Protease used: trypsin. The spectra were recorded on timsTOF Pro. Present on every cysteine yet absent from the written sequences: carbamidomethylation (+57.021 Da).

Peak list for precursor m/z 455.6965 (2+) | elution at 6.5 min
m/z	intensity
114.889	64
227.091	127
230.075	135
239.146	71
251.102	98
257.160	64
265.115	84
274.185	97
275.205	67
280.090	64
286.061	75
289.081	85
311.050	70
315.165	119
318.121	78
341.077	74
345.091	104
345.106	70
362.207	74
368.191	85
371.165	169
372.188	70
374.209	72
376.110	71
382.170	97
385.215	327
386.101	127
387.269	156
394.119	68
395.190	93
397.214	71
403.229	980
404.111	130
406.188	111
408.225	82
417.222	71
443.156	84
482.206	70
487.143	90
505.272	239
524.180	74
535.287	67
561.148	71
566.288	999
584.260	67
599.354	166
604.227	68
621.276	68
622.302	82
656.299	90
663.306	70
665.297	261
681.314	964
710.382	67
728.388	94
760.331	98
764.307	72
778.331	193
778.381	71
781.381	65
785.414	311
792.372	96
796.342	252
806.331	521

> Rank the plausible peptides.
{"NDDYEVR": "high"}

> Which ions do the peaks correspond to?
m/z 230.075: b2
m/z 257.160: y2-NH3
m/z 274.185: y2
m/z 385.215: y3-H2O
m/z 394.119: int(DDY)
m/z 403.229: y3
m/z 566.288: y4
m/z 663.306: y5-H2O
m/z 681.314: y5
m/z 778.331: y6-H2O
m/z 796.342: y6

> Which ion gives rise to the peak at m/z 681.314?
The ion at m/z 681.314 is y5, corresponding to the last 5 residues (DYEVR), charge 1+.

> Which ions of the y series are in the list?
y2, y3, y4, y5 and y6.

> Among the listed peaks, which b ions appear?
b2.